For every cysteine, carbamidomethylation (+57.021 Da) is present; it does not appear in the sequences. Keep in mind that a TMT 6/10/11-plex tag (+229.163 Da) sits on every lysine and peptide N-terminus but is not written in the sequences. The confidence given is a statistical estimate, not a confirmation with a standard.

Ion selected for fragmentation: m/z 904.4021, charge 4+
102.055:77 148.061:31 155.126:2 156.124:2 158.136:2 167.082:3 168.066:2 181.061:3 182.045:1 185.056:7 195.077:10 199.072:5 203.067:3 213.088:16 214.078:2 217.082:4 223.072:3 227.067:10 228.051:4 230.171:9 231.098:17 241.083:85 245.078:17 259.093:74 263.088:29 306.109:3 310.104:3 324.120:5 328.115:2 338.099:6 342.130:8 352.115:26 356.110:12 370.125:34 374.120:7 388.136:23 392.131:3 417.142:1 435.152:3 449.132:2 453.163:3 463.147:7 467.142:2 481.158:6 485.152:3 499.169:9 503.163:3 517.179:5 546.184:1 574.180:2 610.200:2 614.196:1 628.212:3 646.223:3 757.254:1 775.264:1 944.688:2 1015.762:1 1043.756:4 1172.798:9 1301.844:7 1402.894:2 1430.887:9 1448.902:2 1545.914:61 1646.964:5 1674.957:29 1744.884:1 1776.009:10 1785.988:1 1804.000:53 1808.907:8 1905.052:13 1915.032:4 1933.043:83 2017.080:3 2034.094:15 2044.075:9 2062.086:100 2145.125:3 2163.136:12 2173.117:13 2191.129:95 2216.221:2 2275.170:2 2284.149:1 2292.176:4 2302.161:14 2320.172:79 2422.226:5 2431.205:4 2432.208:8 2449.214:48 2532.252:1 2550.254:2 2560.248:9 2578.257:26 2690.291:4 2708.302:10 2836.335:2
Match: KKVEEEDEEEEEEEEEEEEEEDE - 0.99
Mods: only the fixed ones
Elemental formula: C139[13C]12H231N28[15N]3O70
Calculated mass: 3613.5783 Da
Share of listed intensity explained: 83%
Cleavages seen: 18 of 22
Protein: High mobility group protein B3 (HMGB3, O15347)
Protein's organism: Homo sapiens
Precursor neutral mass: 3613.579 Da
Stretches of unproven order: K1-K2
Explained peaks:
m/z 102.06: Imm-E
m/z 148.06: y1
m/z 230.17: tag ion
m/z 231.10: int EE-CO
m/z 241.08: int EE-H2O
m/z 245.08: y2-H2O
m/z 259.09: int EE
m/z 263.09: y2
m/z 370.13: int EEE-H2O
m/z 374.12: y3-H2O
m/z 388.14: int EEE
m/z 392.13: y3
m/z 503.16: y4-H2O
m/z 517.18: int EEEE
m/z 944.69: b2
m/z 1015.76: a3
m/z 1043.76: b3
m/z 1172.80: b4
m/z 1301.84: b5
m/z 1402.89: a6
m/z 1430.89: b6
m/z 1545.91: b7
m/z 1646.96: a8
m/z 1674.96: b8
m/z 1776.01: a9
m/z 1785.99: b9-H2O
m/z 1804.00: b9
m/z 1905.05: a10
m/z 1915.03: b10-H2O
m/z 1933.04: b10
m/z 2034.09: a11
m/z 2044.08: b11-H2O
m/z 2062.09: b11
m/z 2163.14: a12
m/z 2173.12: b12-H2O
m/z 2191.13: b12
m/z 2292.18: a13
m/z 2302.16: b13-H2O
m/z 2320.17: b13
m/z 2431.21: b14-H2O
m/z 2432.21: b14-NH3
m/z 2449.21: b14
m/z 2550.25: a15
m/z 2560.25: b15-H2O
m/z 2578.26: b15
m/z 2690.29: b16-NH3
m/z 2836.34: b17

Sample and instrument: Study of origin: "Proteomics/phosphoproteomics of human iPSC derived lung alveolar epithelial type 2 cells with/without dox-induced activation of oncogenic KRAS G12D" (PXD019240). The sample under study is from Homo sapiens. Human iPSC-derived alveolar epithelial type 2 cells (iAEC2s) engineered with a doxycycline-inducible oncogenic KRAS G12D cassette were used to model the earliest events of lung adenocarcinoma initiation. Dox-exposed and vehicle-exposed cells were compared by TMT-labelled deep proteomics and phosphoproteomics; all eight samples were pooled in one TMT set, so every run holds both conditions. Recorded for this sample: strain: iPSC line with NKX2-1 GFP and SFTPC tdTomato reporters; material: iPSC-derived alveolar epithelial type 2 cells; genotype: doxycycline-inducible KRAS G12D in AAVS1; extract: whole proteome; tmt mix: doxycycline vs vehicle. Protein cleavage by trypsin. Measurements were performed with Q Exactive HF-X as the instrument. Multiply charged fragments may be listed at their singly charged m/z, since the data were charge-deconvoluted.